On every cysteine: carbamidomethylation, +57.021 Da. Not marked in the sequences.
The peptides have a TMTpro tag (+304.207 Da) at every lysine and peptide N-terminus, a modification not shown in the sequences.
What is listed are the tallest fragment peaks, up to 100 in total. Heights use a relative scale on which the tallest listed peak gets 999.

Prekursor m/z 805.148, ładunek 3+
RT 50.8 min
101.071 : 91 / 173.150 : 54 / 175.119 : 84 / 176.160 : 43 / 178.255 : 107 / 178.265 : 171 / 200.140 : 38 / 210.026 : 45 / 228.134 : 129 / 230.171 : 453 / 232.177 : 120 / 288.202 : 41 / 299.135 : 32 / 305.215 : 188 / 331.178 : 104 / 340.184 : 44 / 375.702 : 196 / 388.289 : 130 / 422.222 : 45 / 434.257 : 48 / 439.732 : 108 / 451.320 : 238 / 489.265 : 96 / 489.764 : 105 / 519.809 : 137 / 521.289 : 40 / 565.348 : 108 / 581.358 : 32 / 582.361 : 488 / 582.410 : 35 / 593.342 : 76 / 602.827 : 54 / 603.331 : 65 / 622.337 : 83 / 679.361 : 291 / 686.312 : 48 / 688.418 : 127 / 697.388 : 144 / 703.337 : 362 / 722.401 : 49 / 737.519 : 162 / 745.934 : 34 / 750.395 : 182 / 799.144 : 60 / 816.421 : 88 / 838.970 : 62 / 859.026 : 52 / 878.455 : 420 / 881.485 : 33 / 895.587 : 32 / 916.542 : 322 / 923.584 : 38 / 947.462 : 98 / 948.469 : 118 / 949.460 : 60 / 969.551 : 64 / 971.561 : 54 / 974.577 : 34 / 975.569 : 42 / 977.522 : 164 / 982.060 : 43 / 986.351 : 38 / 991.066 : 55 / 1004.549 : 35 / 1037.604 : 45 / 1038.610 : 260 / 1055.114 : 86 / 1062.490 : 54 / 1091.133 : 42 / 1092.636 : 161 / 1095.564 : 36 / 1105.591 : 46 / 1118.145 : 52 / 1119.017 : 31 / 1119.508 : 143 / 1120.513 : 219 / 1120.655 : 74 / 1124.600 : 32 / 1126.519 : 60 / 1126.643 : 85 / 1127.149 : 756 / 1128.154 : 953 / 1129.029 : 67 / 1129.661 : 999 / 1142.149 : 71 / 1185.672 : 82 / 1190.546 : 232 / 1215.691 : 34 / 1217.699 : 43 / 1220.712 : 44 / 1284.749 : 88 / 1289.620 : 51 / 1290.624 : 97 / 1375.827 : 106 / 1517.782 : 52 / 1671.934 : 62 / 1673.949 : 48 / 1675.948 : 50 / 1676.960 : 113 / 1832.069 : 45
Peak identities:
305.215 intact tag
451.320 y1
519.809 b4(2+)
565.348 y4(2+)
582.361 y2
593.342 b5(2+)
688.418 y6(2+)
697.388 y3
737.519 b1
745.934 y7(2+)
799.144 precursor-18(3+)
838.970 y9(2+)
859.026 b7(2+)
895.587 a3
916.542 b8(2+)
923.584 b3
982.060 b9(2+)
1038.610 b4
1185.672 b5
1284.749 b6
1375.827 y6
1832.069 b8
Candidate peptides:
* KGEDFVKN(deam)MK (firm)
Modifications: deamidation on N8
Chemical formula: C84[13C]28H185N17[15N]8O29S
Share of listed intensity explained: 23%
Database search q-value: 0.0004
Source protein: Malate dehydrogenase, mitochondrial (Mdh2, P08249)
Protein's organism: Mus musculus
Measured neutral mass: 2412.422 Da
Order taken from the database: G2-E3

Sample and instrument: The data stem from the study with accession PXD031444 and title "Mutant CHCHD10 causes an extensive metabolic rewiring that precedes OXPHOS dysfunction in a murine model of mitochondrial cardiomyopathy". The sample derives from Mus musculus. Proteins were digested with trypsin. Spectra from Orbitrap Fusion Lumos, fragmentation method HCD.